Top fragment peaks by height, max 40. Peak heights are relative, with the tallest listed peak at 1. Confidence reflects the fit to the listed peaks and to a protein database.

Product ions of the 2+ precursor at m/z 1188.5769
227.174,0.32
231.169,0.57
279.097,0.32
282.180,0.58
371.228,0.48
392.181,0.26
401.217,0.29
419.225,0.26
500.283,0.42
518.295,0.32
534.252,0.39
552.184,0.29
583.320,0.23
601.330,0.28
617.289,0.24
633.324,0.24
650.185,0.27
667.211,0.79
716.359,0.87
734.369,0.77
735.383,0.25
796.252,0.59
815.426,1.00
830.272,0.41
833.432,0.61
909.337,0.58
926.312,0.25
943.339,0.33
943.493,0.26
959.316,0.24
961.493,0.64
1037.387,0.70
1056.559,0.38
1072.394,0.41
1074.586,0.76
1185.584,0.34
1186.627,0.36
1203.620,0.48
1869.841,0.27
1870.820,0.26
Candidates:
- VTVAFTDVQLEGGC[+57.0215]NYDYILV | 90%
Mods: carbamidomethylation on C14 | Calculated monoisotopic mass: 2375.1355 Da | Precursor mass error: +1.6 ppm | Bond coverage: 9 of 20 | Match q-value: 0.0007 | Observed mass: 2375.139 Da
Marked peaks:
227.174,0.32 [internal IL]
231.169,0.57 [y(2)]
279.097,0.32 [internal YD]
282.180,0.58 [b(3)-H2O]
371.228,0.48 [b(4)]
392.181,0.26 [internal DYI]
401.217,0.29 [?]
419.225,0.26 [internal TVAF]
500.283,0.42 [b(5)-H2O]
518.295,0.32 [b(5)]
534.252,0.39 [?]
552.184,0.29 [?]
583.320,0.23 [?]
601.330,0.28 [b(6)-H2O]
617.289,0.24 [?]
633.324,0.24 [?]
650.185,0.27 [?]
667.211,0.79 [?]
716.359,0.87 [b(7)-H2O]
734.369,0.77 [b(7)]
735.383,0.25 [?]
796.252,0.59 [?]
815.426,1.00 [b(8)-H2O]
830.272,0.41 [?]
833.432,0.61 [b(8)]
909.337,0.58 [?]
926.312,0.25 [?]
943.339,0.33 [?]
943.493,0.26 [b(9)-H2O]
959.316,0.24 [?]
961.493,0.64 [b(9)]
1037.387,0.70 [?]
1056.559,0.38 [b(10)-H2O]
1072.394,0.41 [?]
1074.586,0.76 [b(10)]
1185.584,0.34 [?]
1186.627,0.36 [?]
1203.620,0.48 [b(11)]
1869.841,0.27 [b(17)]
1870.820,0.26 [?]

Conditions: Fecal pellets bead-beaten in SDT buffer, FASP with trypsin digestion; 600 ng peptides on 75 cm C18 EASY-Spray column, 140-min gradient, Q Exactive HF data-dependent acquisition; spectral counting. The sample: strain: C57BL/6J; material: feces; treatment: 20% casein protein diet. The peptides come from proteins digested with trypsin. Setup: Q Exactive HF, HCD.